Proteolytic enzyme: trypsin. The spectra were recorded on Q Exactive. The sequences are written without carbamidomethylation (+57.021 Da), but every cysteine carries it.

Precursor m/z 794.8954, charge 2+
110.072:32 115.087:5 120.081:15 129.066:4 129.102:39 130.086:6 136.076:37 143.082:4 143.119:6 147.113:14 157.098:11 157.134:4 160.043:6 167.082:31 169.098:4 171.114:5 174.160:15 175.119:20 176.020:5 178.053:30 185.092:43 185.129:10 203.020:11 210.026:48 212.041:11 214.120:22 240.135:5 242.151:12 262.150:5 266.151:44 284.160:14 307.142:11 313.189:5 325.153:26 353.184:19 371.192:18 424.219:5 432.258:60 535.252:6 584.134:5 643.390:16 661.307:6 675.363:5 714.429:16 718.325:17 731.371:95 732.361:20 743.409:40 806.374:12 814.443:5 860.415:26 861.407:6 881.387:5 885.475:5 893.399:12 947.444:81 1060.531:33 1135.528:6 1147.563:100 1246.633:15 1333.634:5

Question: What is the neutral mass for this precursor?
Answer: Evaluating 2 × (m/z − 1.00728) gives 1587.776 Da.

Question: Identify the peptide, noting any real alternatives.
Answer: ASPSVSLSEPSDGLSR
Confidence: confident

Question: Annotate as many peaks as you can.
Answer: y1 at 175.119, y2 at 262.150, y4 at 432.258, y7 at 731.371, y8 at 860.415, y9 at 947.444, y10 at 1060.531, y11 at 1147.563, y12 at 1246.633, b4-H2O at 325.153, b5-H2O at 424.219, int. PSV-H2O at 266.151, int. PSV at 284.160, int. SPSV at 371.192

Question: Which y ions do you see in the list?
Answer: y1, y2, y4, y7, y8, y9, y10, y11 and y12.

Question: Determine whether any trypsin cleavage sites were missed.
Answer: None.